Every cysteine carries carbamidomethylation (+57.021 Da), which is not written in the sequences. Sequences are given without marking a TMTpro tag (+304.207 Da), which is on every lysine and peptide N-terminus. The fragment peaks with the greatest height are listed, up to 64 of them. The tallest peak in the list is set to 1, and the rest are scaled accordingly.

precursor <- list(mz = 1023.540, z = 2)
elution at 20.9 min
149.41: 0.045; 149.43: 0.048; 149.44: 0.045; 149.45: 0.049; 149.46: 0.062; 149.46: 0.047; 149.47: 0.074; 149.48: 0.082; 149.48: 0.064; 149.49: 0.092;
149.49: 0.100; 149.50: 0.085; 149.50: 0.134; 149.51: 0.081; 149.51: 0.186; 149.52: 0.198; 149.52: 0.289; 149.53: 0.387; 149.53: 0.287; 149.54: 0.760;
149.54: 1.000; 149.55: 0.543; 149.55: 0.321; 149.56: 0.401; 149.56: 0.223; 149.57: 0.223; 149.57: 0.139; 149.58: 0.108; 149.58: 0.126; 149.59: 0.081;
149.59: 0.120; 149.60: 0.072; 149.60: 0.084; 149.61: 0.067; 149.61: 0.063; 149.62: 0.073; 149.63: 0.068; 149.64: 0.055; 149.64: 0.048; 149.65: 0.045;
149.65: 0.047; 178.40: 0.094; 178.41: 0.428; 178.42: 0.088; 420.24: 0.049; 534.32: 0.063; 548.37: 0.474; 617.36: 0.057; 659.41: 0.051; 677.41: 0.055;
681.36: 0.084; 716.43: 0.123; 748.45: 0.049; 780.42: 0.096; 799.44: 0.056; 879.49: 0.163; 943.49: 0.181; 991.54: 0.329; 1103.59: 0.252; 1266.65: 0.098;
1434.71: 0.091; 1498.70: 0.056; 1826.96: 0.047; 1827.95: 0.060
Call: GTAM(ox)VYPEEAEPK
Estimated confidence: 90%
Also possible: nothing close
Mods: oxidation on M4
Formula: C78[13C]14H146N16[15N]4O29S
Share of listed intensity explained: 22%
Backbone bonds with an ion: 7 of 12
Observed mass: 2045.065 Da
Stretches of unproven order: G1-A3, P7-E9, P12-K13
Identified fragments: 548.37 = y2, 991.54 = prec-CH4SO++, 1103.59 = y7, 943.49 = b6, 879.49 = b6-CH4SO, 716.43 = b5-CH4SO, 1266.65 = y8, 780.42 = b5, 1434.71 = b11-CH4SO, 681.36 = b4, 534.32 = b3, 617.36 = b4-CH4SO, 1498.70 = b11, 677.41 = y3, 659.41 = y3-H2O, 748.45 = y4

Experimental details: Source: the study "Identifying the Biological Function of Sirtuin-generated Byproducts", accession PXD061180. The sample was sourced from Homo sapiens. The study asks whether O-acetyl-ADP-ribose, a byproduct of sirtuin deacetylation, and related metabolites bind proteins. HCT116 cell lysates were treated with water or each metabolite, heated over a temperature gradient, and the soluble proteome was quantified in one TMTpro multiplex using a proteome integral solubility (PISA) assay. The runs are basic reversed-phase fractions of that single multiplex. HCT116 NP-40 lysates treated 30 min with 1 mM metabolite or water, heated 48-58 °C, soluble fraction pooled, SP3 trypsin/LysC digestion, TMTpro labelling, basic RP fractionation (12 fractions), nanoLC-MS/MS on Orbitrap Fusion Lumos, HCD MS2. The sample was digested using trypsin. Recorded with HCD fragmentation (instrument: Orbitrap Fusion Lumos).